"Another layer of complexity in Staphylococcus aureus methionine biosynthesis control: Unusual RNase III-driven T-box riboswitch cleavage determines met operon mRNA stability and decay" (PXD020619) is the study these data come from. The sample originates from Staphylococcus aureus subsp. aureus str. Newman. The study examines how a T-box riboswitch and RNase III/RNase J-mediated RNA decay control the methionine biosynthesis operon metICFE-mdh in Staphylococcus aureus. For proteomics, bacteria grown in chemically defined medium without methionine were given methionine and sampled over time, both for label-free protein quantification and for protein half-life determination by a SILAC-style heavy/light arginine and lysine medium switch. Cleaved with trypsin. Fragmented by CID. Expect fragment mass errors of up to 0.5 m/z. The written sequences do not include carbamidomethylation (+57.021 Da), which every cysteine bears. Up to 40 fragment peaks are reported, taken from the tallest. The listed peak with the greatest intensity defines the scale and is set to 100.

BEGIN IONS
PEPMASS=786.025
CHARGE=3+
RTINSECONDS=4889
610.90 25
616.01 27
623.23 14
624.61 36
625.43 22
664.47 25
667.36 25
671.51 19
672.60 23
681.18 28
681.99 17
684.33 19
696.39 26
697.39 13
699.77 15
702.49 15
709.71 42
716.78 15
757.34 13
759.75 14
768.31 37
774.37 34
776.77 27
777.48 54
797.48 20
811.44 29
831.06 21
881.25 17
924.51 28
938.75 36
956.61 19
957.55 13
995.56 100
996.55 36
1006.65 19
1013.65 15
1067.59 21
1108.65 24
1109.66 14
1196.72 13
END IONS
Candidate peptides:
  NDDK(+8.01)DNQDASHIALDSNYFR(+10.01) [0.99]
Chemical formula: C85[13C]12H144N24[15N]6O38
Calculated monoisotopic mass: 2355.0482 Da
Intensity explained: 47%
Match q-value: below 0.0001
Protein match: Putative long chain fatty acid-CoA ligase VraA (NWMN_0123, A0A0H3K687)
Location: 166-185
Neutral mass: 2355.053 Da
Fragment ions:
* 995.56 = y8
* 709.71 = y18^3+
* 996.55 = y8 13C
* 624.61 = b11^2+
* 938.75 = y16^2+
* 811.44 = y6
* 924.51 = y7
* 696.39 = y5
* 1108.65 = y9
* 831.06 = b15^2+
* 1006.65 = y17^2+
* 881.25 = y15^2+
* 702.49 = y12^2+
* 716.78 = b13^2+
* 1109.66 = y9 13C
* 697.39 = y5 13C